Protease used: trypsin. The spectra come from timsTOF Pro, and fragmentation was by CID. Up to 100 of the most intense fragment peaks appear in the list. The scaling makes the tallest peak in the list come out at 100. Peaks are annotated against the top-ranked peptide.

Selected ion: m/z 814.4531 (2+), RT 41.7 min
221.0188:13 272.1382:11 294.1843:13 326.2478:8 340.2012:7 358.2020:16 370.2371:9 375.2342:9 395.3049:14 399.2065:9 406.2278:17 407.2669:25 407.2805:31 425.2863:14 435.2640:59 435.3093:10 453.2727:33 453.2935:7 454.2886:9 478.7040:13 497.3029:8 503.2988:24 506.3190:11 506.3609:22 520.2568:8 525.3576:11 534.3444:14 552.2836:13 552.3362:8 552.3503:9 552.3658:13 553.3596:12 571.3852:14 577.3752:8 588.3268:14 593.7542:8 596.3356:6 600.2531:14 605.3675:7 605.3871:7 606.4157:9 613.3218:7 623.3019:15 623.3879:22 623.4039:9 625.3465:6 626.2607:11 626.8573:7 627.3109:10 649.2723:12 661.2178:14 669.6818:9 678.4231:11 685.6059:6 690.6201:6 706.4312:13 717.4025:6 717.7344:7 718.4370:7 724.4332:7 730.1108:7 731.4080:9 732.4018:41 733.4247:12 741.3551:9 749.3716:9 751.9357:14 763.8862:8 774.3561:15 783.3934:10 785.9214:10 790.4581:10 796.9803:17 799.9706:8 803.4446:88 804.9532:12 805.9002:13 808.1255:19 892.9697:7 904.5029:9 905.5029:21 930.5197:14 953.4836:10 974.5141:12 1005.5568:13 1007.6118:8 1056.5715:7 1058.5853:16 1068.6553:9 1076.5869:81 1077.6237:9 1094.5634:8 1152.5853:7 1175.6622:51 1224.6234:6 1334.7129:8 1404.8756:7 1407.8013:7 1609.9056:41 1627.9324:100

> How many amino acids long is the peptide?
Residue count: 15.

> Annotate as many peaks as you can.
  326.2478 internal LIV
  358.2020 y3-NH3
  375.2342 y3
  435.2640 b4-H2O
  453.2727 b4
  503.2988 y4
  552.3362 b5
  588.3268 y11²⁺
  605.3675 b6-H2O
  623.3879 b6
  706.4312 b7-H2O
  724.4332 b7
  732.4018 y6
  803.4446 y7
  904.5029 y8
  1005.5568 y9
  1058.5853 y10-H2O
  1076.5869 y10
  1175.6622 y11

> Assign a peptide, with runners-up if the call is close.
EPLIVATTATQQLSR
Match confidence: very strong

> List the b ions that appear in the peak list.
b4, b5, b6 and b7.

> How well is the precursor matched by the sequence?
Calculated m/z: 814.4543; error: -1.5 ppm.